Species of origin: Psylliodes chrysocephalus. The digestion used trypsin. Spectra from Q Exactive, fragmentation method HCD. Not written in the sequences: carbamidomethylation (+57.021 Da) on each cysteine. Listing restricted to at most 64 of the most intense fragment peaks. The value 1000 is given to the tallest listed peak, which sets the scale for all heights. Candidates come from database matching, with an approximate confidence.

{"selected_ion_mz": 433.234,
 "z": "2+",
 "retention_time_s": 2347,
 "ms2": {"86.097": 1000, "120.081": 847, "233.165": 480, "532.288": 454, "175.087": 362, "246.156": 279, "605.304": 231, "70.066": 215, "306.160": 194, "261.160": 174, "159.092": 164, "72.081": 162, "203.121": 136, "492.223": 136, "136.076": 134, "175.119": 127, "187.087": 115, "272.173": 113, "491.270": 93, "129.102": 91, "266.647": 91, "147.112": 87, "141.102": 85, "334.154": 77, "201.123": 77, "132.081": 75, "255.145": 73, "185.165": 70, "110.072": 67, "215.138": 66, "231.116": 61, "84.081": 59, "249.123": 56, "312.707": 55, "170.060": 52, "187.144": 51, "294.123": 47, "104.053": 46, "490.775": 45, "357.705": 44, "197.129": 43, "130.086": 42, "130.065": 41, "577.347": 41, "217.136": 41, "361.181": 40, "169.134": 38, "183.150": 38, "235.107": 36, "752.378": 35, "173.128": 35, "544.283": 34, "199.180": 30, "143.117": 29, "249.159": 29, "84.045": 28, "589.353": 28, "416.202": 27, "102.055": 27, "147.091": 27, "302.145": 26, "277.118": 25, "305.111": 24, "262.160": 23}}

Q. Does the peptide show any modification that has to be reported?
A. Nope.

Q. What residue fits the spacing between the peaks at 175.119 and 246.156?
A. Gap of 71.037 observed, consistent with residue mass 71.037 for alanine (A).

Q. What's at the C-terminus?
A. Residue: arginine (R).

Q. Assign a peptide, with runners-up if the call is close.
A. LFIMDAR
Probability: 0.85

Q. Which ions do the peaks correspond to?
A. 175.12 -> y1; 246.16 -> y2; 361.18 -> y3; 492.22 -> y4; 605.30 -> y5; 752.38 -> y6; 261.16 -> b2; 233.17 -> a2; 86.10 -> imm. L/I; 104.05 -> imm. M; 120.08 -> imm. F

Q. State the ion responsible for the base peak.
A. The m/z 86.097 peak is imm. L/I, meaning the immonium ion of leucine or isoleucine.

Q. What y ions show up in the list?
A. y1, y2, y3, y4, y5 and y6.

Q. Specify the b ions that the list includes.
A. b2.